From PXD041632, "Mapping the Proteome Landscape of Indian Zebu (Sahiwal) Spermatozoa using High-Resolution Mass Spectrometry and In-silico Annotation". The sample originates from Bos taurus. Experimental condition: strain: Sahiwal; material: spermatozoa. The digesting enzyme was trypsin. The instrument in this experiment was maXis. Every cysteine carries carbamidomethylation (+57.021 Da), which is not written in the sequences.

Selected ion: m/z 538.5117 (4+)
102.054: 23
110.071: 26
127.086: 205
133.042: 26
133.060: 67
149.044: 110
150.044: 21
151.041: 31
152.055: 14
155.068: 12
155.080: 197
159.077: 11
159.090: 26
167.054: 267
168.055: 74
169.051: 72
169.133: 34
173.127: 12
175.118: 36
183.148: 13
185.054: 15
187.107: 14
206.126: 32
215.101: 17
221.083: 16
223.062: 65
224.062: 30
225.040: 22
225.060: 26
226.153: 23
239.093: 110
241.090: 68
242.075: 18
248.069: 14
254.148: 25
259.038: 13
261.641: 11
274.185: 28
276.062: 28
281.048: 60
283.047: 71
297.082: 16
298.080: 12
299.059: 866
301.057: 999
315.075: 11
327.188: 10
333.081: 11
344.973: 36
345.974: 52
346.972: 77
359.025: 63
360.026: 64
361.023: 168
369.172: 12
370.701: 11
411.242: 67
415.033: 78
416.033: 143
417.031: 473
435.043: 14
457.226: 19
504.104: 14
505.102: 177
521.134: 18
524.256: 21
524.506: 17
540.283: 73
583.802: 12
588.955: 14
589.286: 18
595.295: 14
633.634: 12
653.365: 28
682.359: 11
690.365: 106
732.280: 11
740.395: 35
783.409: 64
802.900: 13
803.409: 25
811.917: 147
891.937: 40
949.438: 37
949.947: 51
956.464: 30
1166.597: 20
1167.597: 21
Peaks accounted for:
175.118,y1 +R
274.185,y2 +V
411.242,y3 +H
206.126,y3++
540.283,y4 +E
653.365,y5 +L
327.188,y5++
740.395,y6 +S
370.701,y6++
956.464,y8 +SE
1166.597,y10 +PI
583.802,y10++
690.365,y12++ +GR
783.409,y13++ +W
811.917,y14++ +G
891.937,y15++ +C
949.438,y16++ +D
524.256,y18++++ +PV
155.080,b2 +GP
254.148,b3 +V
369.172,b4 +D
261.641,y4-H2O++
802.900,y14-H2O++
803.409,y14-NH3++
589.286,b11-H2O++
127.086,a2
226.153,a3
333.081,internal DCG
457.226,internal GWGR
102.054,immonium E
110.071,immonium H
133.042,immonium C(cam)
159.090,immonium W
524.506,y18++++ iso1
949.947,y16++ iso1
1167.597,y10 iso1
Best match: GPVDCGWGRPISESLEHVR [99%]
Modified residues: only the fixed ones; Mass error: -7.0 ppm; Bond coverage: 15 of 18; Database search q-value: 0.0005; Protein: Sperm acrosome membrane-associated protein 1 (SPACA1, Q2YDG7); Measured neutral mass: 2150.018 Da; Order not shown by the fragments: G8-R9, P10-I11, S12-E13